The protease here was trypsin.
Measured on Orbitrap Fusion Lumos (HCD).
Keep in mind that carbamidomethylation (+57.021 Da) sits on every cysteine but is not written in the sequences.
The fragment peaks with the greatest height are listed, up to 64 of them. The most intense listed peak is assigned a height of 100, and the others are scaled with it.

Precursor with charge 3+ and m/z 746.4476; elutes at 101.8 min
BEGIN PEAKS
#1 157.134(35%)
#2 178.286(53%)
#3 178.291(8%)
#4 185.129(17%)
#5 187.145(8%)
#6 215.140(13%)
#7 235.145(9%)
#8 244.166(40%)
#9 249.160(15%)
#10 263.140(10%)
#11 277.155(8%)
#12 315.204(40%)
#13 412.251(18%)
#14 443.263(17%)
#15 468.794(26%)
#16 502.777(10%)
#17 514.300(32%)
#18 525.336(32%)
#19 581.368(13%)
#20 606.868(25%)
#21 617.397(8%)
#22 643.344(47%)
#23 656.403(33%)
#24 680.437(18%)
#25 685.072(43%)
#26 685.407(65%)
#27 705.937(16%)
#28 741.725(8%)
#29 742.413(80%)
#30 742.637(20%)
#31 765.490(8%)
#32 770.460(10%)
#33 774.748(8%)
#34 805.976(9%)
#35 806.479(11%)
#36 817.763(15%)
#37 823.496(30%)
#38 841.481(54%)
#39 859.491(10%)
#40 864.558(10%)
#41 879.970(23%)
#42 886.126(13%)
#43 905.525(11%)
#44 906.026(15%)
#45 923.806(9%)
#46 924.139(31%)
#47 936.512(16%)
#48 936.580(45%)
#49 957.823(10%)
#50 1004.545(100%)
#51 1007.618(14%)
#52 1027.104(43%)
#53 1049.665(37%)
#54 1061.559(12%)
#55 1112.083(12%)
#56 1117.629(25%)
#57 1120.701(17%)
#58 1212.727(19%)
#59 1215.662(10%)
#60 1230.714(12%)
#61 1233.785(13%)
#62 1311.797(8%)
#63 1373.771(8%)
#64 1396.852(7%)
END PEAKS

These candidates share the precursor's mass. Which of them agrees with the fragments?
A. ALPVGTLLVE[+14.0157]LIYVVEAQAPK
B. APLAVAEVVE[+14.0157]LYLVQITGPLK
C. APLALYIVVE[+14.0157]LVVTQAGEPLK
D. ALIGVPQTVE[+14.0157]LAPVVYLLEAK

Candidate A. b and y ion matches: 20 for A, 0 for B, 1 for C and 2 for D.

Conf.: 90%
Labelled peaks: 244.166 (y2 +PK); 315.204 (y3 +A); 443.263 (y4 +Q); 514.300 (y5 +A); 643.344 (y6 +E); 742.413 (y7 +V); 841.481 (y8 +V); 1004.545 (y9 +Y); 502.777 (y9^2+); 1117.629 (y10 +I); 1230.714 (y11 +L); 1373.771 (y12 +E[+14.0157]); 1027.104 (y19^2+); 685.072 (y19^3+); 185.129 (b2 +AL); 765.490 (b8); 864.558 (b9 +V); 1007.618 (b10 +E[+14.0157]); 1120.701 (b11 +L); 1233.785 (b12 +I); 1396.852 (b13 +Y); 157.134 (a2); 187.145 (TL-CO internal); 215.140 (TL internal); 235.145 (YV-CO internal); 249.160 (IY-CO internal); 263.140 (YV internal); 277.155 (IY internal); 581.368 (PVGTLL internal); 685.407 (y19^3+ iso1)